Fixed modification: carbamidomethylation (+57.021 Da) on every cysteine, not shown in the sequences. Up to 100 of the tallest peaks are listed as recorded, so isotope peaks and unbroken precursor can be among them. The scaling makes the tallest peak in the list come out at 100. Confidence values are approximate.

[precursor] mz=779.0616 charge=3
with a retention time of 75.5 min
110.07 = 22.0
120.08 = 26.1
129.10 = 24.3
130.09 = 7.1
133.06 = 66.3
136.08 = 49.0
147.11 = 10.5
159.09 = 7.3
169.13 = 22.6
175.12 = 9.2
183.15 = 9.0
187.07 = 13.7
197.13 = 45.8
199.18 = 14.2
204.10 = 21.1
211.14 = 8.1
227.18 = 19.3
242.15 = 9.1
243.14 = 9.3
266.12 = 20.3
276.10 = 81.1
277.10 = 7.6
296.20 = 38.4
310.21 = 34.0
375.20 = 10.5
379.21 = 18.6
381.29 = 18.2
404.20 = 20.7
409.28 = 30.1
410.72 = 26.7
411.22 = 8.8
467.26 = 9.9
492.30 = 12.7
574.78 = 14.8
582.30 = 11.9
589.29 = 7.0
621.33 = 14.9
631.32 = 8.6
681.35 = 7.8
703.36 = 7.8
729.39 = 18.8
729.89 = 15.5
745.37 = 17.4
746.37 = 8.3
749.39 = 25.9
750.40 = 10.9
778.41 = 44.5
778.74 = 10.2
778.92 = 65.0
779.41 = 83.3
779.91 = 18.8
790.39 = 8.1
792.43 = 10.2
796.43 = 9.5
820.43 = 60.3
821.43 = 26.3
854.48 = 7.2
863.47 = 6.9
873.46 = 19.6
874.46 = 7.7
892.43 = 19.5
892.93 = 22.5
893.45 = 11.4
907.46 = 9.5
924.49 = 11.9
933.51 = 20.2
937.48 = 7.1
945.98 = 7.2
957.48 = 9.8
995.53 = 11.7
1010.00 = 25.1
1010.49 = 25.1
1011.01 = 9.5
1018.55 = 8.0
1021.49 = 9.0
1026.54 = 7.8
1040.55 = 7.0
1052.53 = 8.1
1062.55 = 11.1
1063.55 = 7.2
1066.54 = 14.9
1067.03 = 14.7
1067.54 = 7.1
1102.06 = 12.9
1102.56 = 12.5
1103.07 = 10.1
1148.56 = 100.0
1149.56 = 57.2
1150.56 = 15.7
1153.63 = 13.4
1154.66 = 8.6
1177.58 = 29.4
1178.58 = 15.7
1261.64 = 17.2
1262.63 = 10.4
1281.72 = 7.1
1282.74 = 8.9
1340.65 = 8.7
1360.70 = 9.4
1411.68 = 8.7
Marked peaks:
133.06  y(1) +N
204.10  y(2) +A
582.30  y(5) +HQL
796.43  y(7) +TI
924.49  y(8) +Q
995.53  y(9) +A
266.12  b(2) +HQ
379.21  b(3) +I
492.30  b(4) +L
621.33  b(5) +E
749.39  b(6) +Q
375.20  b(6)²⁺
820.43  b(7) +A
410.72  b(7)²⁺
933.51  b(8) +L
467.26  b(8)²⁺
1062.55  b(9) +E
1177.58  b(10) +D
589.29  b(10)²⁺
1340.65  b(11) +Y
1411.68  b(12) +A
945.98  b(16)²⁺
1010.00  b(17)²⁺ +Q
1066.54  b(18)²⁺ +L
1102.06  b(19)²⁺ +A
187.07  y(2)-NH3
907.46  y(8)-NH3
792.43  a(7)
110.07  H immonium
136.08  Y immonium
411.22  b(7)²⁺ isotope
750.40  b(6) isotope
821.43  b(7) isotope
1010.49  b(17)²⁺ isotope
1063.55  b(9) isotope
1102.56  b(19)²⁺ isotope
1103.07  b(19)²⁺ 2nd isotope
1178.58  b(10) isotope
Possible identities:
1. HQILEQALEDYAQTIHQLAN, probability 0.99
Modifications: none; Precursor mass error: +1.1 ppm; Matched intensity: 37%; Bonds covered: 17 of 19; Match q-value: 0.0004

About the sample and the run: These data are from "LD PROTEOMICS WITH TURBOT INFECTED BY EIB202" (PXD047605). The sample material stems from Scophthalmus maximus. Sample conditions: material: liver lipid droplets; time: 48 hours post-injection; treatment: PBS injection (control). Digestion of the proteins employed trypsin. Measured on Q Exactive HF (HCD).